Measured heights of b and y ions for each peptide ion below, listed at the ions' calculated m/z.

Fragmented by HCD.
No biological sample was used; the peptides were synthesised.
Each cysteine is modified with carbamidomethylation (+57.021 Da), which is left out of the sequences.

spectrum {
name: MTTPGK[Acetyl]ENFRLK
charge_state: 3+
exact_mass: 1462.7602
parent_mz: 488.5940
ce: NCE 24
147.1128 | 10 <y1> / 233.0954 | 110 <b2> / 488.7823 | 210 <y7++> / 517.2931 | 70 <y8++> / 565.8195 | 1000 <y9++> / 616.3433 | 750 <y10++> / 666.8671 | 520 <y11++> / 677.4093 | 20 <y5> / 806.4519 | 30 <y6> / 1033.5789 | 10 <y8> /
1130.6317 | 30 <y9>
}

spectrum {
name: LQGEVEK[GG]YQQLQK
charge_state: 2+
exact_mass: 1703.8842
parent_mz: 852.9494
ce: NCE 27
147.1128 | 150 <y1> / 242.1499 | 770 <b2> / 275.1714 | 230 <y2> / 299.1714 | 160 <b3> / 388.2554 | 270 <y3> / 428.2140 | 330 <b4> / 516.3140 | 290 <y4> / 527.2824 | 110 <b5> / 639.3461 | 100 <y9++> / 644.3726 | 290 <y5> /
656.3250 | 90 <b6> / 659.3253 | 80 <b10++> / 732.3781 | 630 <y11++> / 796.4073 | 260 <y12++> / 807.4359 | 750 <y6> / 898.4629 | 170 <b7> / 1049.5739 | 480 <y7> / 1061.5262 | 120 <b8> / 1178.6165 | 850 <y8> / 1189.5847 | 200 <b9> /
1277.6848 | 540 <y9> / 1317.6433 | 190 <b10> / 1406.7274 | 100 <y10> / 1430.7274 | 90 <b11> / 1463.7489 | 1000 <y11>
}

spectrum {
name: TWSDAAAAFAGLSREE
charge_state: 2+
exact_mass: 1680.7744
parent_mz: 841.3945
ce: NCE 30
288.1343 | 790 <b2> / 375.1663 | 100 <b3> / 490.1932 | 110 <b4> / 561.2303 | 90 <b5> / 632.2675 | 90 <b6> / 697.8309 | 30 <y14++> / 703.3046 | 70 <b7> / 761.3788 | 840 <y7> / 979.4843 | 1000 <y9> / 1050.5215 | 920 <y10> /
1121.5586 | 690 <y11> / 1192.5957 | 380 <y12> / 1307.6227 | 250 <y13> / 1394.6547 | 840 <y14>
}

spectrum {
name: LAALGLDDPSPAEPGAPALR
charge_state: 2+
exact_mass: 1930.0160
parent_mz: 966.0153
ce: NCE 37
175.1190 | 130 <y1> / 185.1284 | 520 <b2> / 256.1656 | 520 <b3> / 288.2030 | 30 <y2> / 369.2496 | 20 <b4> / 426.2711 | 100 <b5> / 456.2929 | 280 <y4> / 489.7720 | 30 <y10++> / 527.3300 | 40 <y5> / 539.3552 | 20 <b6> /
584.3515 | 40 <y6> / 654.3821 | 10 <b7> / 681.4042 | 1000 <y7> / 769.4091 | 20 <b8> / 810.4468 | 70 <y8> / 881.4839 | 40 <y9> / 978.5367 | 280 <y10> / 1065.5687 | 70 <y11> / 1162.6215 | 840 <y12> / 1277.6484 | 70 <y13> /
1392.6754 | 60 <y14> / 1505.7594 | 20 <y15> / 1562.7809 | 50 <y16>
}

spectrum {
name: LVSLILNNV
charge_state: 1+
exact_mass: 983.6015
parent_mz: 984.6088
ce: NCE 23
346.1721 | 140 <y3> / 413.2758 | 420 <b4> / 459.2562 | 420 <y4> / 526.3599 | 1000 <b5> / 572.3402 | 200 <y5> / 639.4440 | 540 <b6> / 685.4243 | 110 <y6> / 753.4869 | 320 <b7> / 772.4564 | 200 <y7> / 867.5298 | 460 <b8>
}

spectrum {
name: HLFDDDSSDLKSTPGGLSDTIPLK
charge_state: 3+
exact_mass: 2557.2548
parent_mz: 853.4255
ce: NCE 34
147.1128 | 260 <y1> / 251.1503 | 930 <b2> / 257.1264 | 20 <b4++> / 260.1969 | 140 <y2> / 357.2496 | 1000 <y3> / 372.1534 | 20 <b6++> / 398.2187 | 100 <b3> / 470.3337 | 50 <y4> / 513.2456 | 130 <b4> / 549.3137 | 120 <y11++> /
571.3813 | 100 <y5> / 628.2725 | 230 <b5> / 680.8044 | 20 <b12++> / 731.3282 | 30 <b13++> / 743.2995 | 170 <b6> / 763.9431 | 20 <y15++> / 773.4404 | 70 <y7> / 830.3315 | 50 <b7> / 893.4182 | 20 <b17++> / 917.3635 | 50 <b8> /
994.4476 | 30 <b19++> / 1000.5673 | 80 <y10> / 1032.3905 | 470 <b9> / 1044.9714 | 20 <b20++> / 1097.6201 | 400 <y11> / 1145.4746 | 260 <b10> / 1198.6677 | 60 <y12> / 1273.5696 | 30 <b11> / 1285.6998 | 170 <y13> / 1360.6016 | 20 <b12> /
1413.7948 | 30 <y14> / 1461.6492 | 40 <b13>
}

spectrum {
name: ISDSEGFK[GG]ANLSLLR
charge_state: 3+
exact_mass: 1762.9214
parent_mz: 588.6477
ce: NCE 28
175.1190 | 120 <y1> / 201.1234 | 310 <b2> / 288.2030 | 100 <y2> / 301.2052 | 20 <y5++> / 316.1503 | 60 <b3> / 358.2267 | 10 <y6++> / 401.2871 | 150 <y3> / 403.1823 | 40 <b4> / 488.3191 | 740 <y4> / 489.7300 | 10 <b8++> /
514.8142 | 170 <y8++> / 532.2249 | 40 <b5> / 582.2700 | 30 <b10++> / 588.3484 | 180 <y9++> / 601.4032 | 310 <y5> / 616.8591 | 240 <y10++> / 638.8120 | 20 <b11++> / 681.3804 | 110 <y11++> / 715.4461 | 440 <y6> / 724.8964 | 230 <y12++> /
736.3148 | 70 <b7> / 782.4099 | 450 <y13++> / 786.4832 | 590 <y7> / 825.9259 | 1000 <y14++> / 978.4527 | 30 <b8> / 1028.6211 | 160 <y8> / 1049.4899 | 30 <b9> / 1163.5327 | 50 <b10> / 1175.6896 | 40 <y9> / 1232.7109 | 70 <y10>
}

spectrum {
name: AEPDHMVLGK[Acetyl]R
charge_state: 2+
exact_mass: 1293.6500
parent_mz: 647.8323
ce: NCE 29
175.1190 | 30 <y1> / 201.0870 | 60 <b2> / 402.2459 | 80 <y3> / 441.7525 | 250 <y7++> / 499.2660 | 40 <y8++> / 515.3300 | 110 <y4> / 547.7924 | 1000 <y9++> / 550.2256 | 30 <b5> / 612.3137 | 30 <y10++> / 614.3984 | 170 <y5> /
681.2661 | 30 <b6> / 745.4389 | 190 <y6> / 780.3345 | 20 <b7> / 882.4978 | 90 <y7> / 893.4186 | 10 <b8> / 997.5248 | 40 <y8> / 1094.5775 | 140 <y9>
}

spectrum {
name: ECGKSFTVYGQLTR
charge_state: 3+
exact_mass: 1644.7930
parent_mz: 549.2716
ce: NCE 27
175.1190 | 70 <y1> / 259.1583 | 20 <y4++> / 276.1666 | 80 <y2> / 287.6690 | 20 <y5++> / 290.0805 | 40 <b2> / 369.2007 | 270 <y6++> / 389.2507 | 160 <y3> / 405.6762 | 30 <b7++> / 418.7349 | 20 <y7++> / 455.2104 | 30 <b8++> /
517.3093 | 190 <y4> / 562.2290 | 10 <b5> / 574.3307 | 990 <y5> / 678.8671 | 90 <y12++> / 709.2974 | 30 <b6> / 737.3940 | 1000 <y6> / 758.8824 | 30 <y13++> / 810.3451 | 110 <b7> / 836.4625 | 120 <y7> / 909.4135 | 140 <b8> /
937.5101 | 20 <y8> / 1171.6106 | 20 <y10>
}

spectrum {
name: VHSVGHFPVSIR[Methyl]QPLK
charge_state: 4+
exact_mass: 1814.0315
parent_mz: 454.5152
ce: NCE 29
147.1128 | 120 <y1> / 237.1346 | 250 <b2> / 309.1613 | 250 <b6++> / 324.1666 | 10 <b3> / 351.2256 | 100 <y9+++> / 357.2496 | 20 <y3> / 382.6956 | 90 <b7++> / 400.2484 | 40 <y10+++> / 428.2742 | 80 <y7++> / 431.2219 | 10 <b8++> /
445.9347 | 60 <y11+++> / 464.9419 | 70 <y12+++> / 477.8084 | 80 <y8++> / 480.2565 | 100 <b5> / 486.9370 | 70 <b13+++> / 497.9647 | 20 <y13+++> / 526.3348 | 1000 <y9++> / 526.9753 | 220 <y14+++> / 572.6616 | 100 <y15+++> / 599.8690 | 270 <y10++> /
617.3154 | 220 <b6> / 655.4250 | 10 <y5> / 668.3984 | 20 <y11++> / 696.9092 | 90 <y12++> / 729.9019 | 10 <b13++> / 768.5090 | 20 <y6> / 855.5411 | 180 <y7> / 954.6095 | 60 <y8> / 1051.6622 | 90 <y9>
}

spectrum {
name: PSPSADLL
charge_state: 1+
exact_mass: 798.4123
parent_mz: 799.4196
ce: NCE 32
185.0921 | 330 <b2> / 245.1860 | 50 <y2> / 369.1768 | 170 <b4> / 431.2500 | 40 <y4> / 440.2140 | 100 <b5> / 555.2409 | 400 <b6> / 615.3348 | 1000 <y6> / 668.3250 | 260 <b7> / 702.3668 | 100 <y7>
}